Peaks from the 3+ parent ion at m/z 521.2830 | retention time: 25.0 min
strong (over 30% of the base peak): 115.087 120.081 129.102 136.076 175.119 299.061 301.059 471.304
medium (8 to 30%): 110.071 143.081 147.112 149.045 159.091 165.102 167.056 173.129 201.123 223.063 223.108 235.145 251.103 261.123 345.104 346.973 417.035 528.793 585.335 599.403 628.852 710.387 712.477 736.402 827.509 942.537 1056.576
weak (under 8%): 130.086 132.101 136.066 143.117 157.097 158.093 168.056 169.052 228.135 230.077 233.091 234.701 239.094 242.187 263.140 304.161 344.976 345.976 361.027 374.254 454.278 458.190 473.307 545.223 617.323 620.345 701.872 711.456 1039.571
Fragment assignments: 175.119 y1+ +R; 374.254 y3+ +AK; 471.304 y4+ +P; 599.403 y5+ +K; 712.477 y6+ +L; 827.509 y7+ +D; 942.537 y8+ +D; 1056.576 y9+ +N; 528.793 y9++; 585.335 y10++ +L; 628.852 y11++ +S; 710.387 y12++ +Y; 143.081 b1+ +(+43.01)-V; 158.093 y1-NH3+; 454.278 y4-NH3+; 620.345 y11-NH3++; 701.872 y12-NH3++; 115.087 a1+; 173.129 int(SL-CO); 201.123 int(SL); 223.108 int(YS-CO); 228.135 int(LN); 230.077 int(ND); 233.091 int(YS-H2O); 242.187 int(LK); 251.103 int(YS); 345.104 int(NDD); 458.190 int(LNDD); 136.076 imm. Y
Rank 1: (+43.01)-VYSLNDDLKPAKR - secure, 99%
Modified residues: carbamylation on the N-terminus
Elemental formula: C68H112N20O22
Matched intensity: 58%
Protein's organism: Homo sapiens
Residues whose order the peaks leave open: A11-K12

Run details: Source organism: Homo sapiens. Conditions of this sample: material: lung tissue; clinical group: adjacent non-tumor lung; method: label-free LC-MS/MS, Q Exactive, basic reversed-phase fractionation; fraction: bRPLC fraction 02. The enzyme used for digestion was trypsin. Tandem mass spectra were obtained by HCD.